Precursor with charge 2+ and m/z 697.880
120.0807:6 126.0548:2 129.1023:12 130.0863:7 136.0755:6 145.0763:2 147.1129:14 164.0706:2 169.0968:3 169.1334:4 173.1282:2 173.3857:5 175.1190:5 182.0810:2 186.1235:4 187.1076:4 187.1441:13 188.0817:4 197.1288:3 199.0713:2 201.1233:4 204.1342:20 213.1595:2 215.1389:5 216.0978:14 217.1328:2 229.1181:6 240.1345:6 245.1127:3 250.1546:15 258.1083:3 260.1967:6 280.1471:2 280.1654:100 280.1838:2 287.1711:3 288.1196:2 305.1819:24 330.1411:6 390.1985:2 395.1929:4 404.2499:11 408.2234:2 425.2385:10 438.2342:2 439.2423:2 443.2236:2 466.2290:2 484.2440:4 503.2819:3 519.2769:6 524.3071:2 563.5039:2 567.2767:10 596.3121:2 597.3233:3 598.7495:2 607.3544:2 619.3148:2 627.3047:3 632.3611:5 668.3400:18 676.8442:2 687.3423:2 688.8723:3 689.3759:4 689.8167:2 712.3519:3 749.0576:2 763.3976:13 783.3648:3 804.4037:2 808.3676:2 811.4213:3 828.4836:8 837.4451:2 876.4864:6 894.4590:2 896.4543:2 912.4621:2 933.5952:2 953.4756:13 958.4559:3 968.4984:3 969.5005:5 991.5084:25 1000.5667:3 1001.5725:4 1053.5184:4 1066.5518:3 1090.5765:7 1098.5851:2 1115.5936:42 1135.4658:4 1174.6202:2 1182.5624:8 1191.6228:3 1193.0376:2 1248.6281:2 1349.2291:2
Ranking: {"LPSD[Dehydrated]ATPVLDVTGK": "55%", "LPS[Dehydrated]DATPVLDVTGK": "30%", "anything else": "15%"}
Neutral mass: 1393.745 Da
Explained peaks (top candidate):
129.10: y1-H2O
130.09: y1-NH3
147.11: y1
169.13: int. PV-CO
173.13: int. VT-CO
186.12: y2-H2O
187.11: y2-NH3
197.13: int. PV
201.12: int. VT
204.13: y2
213.16: int. VL
229.12: int. LD
280.17: b3-H2O
287.17: y3-H2O
305.18: y3
395.19: b4
404.25: y4
425.24: int. PVLD
438.23: a5
466.23: b5
519.28: y5
524.31: int. PVLDV
567.28: b6
632.36: y6
688.87: parent-H2O++
689.38: parent-H2O++ isotope
763.40: b8
828.48: y8
876.49: b9
991.51: b10
1000.57: y10
1001.57: y10 isotope
1090.58: b11
1191.62: b12

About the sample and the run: Experimental condition: organism: human gut microbiota; material: fecal microbes (stool). Proteins were proteolysed with trypsin. Tandem mass spectra were obtained on Orbitrap Fusion by means of HCD fragmentation.